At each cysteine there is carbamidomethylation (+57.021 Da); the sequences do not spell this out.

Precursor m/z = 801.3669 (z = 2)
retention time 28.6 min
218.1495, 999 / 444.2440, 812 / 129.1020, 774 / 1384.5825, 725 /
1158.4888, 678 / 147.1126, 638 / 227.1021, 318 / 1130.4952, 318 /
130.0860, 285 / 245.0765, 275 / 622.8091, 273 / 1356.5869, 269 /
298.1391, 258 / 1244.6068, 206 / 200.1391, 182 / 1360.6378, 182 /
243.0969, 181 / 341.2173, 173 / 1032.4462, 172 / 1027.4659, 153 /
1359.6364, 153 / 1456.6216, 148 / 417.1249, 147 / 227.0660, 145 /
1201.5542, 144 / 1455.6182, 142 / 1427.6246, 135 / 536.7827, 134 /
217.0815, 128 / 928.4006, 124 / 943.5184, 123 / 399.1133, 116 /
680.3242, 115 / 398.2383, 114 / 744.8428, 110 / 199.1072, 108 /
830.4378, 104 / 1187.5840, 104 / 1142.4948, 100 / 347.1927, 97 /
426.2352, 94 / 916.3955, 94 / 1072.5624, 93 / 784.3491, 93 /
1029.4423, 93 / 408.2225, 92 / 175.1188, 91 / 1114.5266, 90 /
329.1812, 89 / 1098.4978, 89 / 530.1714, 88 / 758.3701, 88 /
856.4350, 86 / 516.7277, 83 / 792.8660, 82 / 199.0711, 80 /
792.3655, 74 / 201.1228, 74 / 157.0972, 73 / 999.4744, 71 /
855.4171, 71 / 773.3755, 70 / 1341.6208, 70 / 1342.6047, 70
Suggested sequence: [Acetyl]-AEDGDELRTEPEAK (prob. 0.99)
Modifications: acetylation on the N-terminus
Calculated monoisotopic mass: 1600.7217 Da
Precursor mass error: -1.5 ppm
Intensity explained: 83%
Protein's organism: Homo sapiens
Measured neutral mass: 1600.719 Da
Residues the ladder does not order: none
Annotated peaks:
218.1495, 999 "y2" / 444.2440, 812 "y4" / 129.1020, 774 "y1-H2O" / 1384.5825, 725 "b12" /
1158.4888, 678 "b10" / 147.1126, 638 "y1" / 227.1021, 318 "EP internal" / 1130.4952, 318 "a10" /
130.0860, 285 "y1-NH3" / 245.0765, 275 "ED internal" / 622.8091, 273 "y11++" / 1356.5869, 269 "a12" /
298.1391, 258 "PEA internal" / 1244.6068, 206 "y11" / 200.1391, 182 "y2-H2O" / 1360.6378, 182 "y12 isotope" /
243.0969, 181 "b2" / 341.2173, 173 "unassigned" / 1032.4462, 172 "unassigned" / 1027.4659, 153 "unassigned" /
1359.6364, 153 "y12" / 1456.6216, 148 "b13 isotope" / 417.1249, 147 "EDGD internal" / 227.0660, 145 "ED-H2O internal" /
1201.5542, 144 "unassigned" / 1455.6182, 142 "b13" / 1427.6246, 135 "a13" / 536.7827, 134 "y9++" /
217.0815, 128 "ED-CO internal" / 928.4006, 124 "b8" / 943.5184, 123 "y8" / 399.1133, 116 "unassigned" /
680.3242, 115 "y12++" / 398.2383, 114 "unassigned" / 744.8428, 110 "y13++" / 199.1072, 108 "EP-CO internal" /
830.4378, 104 "y7" / 1187.5840, 104 "y10" / 1142.4948, 100 "unassigned" / 347.1927, 97 "y3" /
426.2352, 94 "y4-H2O" / 916.3955, 94 "unassigned" / 1072.5624, 93 "y9" / 784.3491, 93 "unassigned" /
1029.4423, 93 "b9" / 408.2225, 92 "unassigned" / 175.1188, 91 "unassigned" / 1114.5266, 90 "unassigned" /
329.1812, 89 "y3-H2O" / 1098.4978, 89 "unassigned" / 530.1714, 88 "b5" / 758.3701, 88 "unassigned" /
856.4350, 86 "unassigned" / 516.7277, 83 "unassigned" / 792.8660, 82 "precursor-H2O++ isotope" / 199.0711, 80 "unassigned" /
792.3655, 74 "precursor-H2O++" / 201.1228, 74 "y2-NH3" / 157.0972, 73 "unassigned" / 999.4744, 71 "unassigned" /
855.4171, 71 "unassigned" / 773.3755, 70 "unassigned" / 1341.6208, 70 "y12-H2O" / 1342.6047, 70 "y12-NH3"

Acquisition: The sample is from Homo sapiens. Recorded for this sample: clinical group: histologically normal; time: adult; material: CD4+ T cells; extract: basic reversed-phase peptide fractionation; method: basic reversed-phase fractionation, LTQ Orbitrap Elite; fraction: 13. For these spectra the fragmentation method was HCD.